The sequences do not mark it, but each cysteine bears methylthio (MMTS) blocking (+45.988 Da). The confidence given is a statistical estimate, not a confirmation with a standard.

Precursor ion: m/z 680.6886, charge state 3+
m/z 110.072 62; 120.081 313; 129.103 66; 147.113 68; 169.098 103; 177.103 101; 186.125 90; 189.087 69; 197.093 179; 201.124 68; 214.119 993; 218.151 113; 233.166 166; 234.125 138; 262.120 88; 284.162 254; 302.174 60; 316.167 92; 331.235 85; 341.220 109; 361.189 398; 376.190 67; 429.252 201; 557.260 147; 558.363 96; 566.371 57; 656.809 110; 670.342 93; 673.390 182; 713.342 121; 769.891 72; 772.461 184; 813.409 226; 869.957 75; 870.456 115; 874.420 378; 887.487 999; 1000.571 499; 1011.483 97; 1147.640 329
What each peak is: immonium H (110.072); b2 (189.087); b3-18 (284.162); b3 (302.174); y3 (376.190); y11(2+) (656.809); y12(2+) (713.342); y13(2+) (769.891); y14(2+) (813.409); y15(2+) (869.957); y15(2+) M+1 (870.456); y7 (874.420); y8 (1011.483)
Rank 1: STLLSLLTAEHPQSWNSR
Est. probability: 0.99
Elemental formula: C89H142N26O29 | Theoretical neutral mass: 2039.0436 Da | Explained intensity: 22% | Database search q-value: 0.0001 | Protein: Uncharacterized ABC transporter ATP-binding protein YDR061W (YDR061W, Q12298) | Observed mass: 2039.044 Da | Stretches of unproven order: S1-T2, T8-E10, P12-W15, N16-R18
Probable co-eluting peptide: VNFIDVDNLIAK, 2+, precursor 680.88. Ions: y1 (147.113); b2 (214.119); y2 (218.151); y3 (331.235); b3 (361.189); y5 (558.363); y6 (673.390); y7 (772.461); y8 (887.487); y9 (1000.571); y10 (1147.640)

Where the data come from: The sample was prepared from Saccharomyces cerevisiae. The sample: material: mitochondria; method: Orbitrap Exploris 480, DDA positive mode. The proteins had been digested by trypsin.